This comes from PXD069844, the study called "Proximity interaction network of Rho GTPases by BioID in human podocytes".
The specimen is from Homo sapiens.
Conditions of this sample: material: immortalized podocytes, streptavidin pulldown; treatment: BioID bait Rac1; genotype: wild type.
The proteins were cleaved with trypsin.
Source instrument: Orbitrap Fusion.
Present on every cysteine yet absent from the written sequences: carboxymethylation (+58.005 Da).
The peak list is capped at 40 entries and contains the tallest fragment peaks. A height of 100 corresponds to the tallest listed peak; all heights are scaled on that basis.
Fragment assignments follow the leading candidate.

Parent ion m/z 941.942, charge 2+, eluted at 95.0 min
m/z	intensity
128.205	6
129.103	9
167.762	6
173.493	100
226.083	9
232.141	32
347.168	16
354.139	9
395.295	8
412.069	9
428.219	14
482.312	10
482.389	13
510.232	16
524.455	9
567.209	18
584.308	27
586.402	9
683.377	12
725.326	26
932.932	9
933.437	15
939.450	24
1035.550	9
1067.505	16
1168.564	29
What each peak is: 232.141: y2; 347.168: y3; 510.232: y4; 725.326: y6; 939.450: y8; 1067.505: y9; 1168.564: y10; 226.083: b2-NH3; 354.139: b3-H2O; 932.932: parent-H2O++; 933.437: parent-NH3++
Putative IDs:
1) QNEETLTQTISQYN[Deamidated]GR (90%)
Modified residues: deamidation on N14
Formula: C77H123N23O32
Calculated monoisotopic mass: 1881.8704 Da
Cleavages seen: 7 of 15
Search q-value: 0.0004
Source protein: Ankyrin repeat domain-containing protein 26 (ANKRD26, Q9UPS8)
Observed mass: 1881.869 Da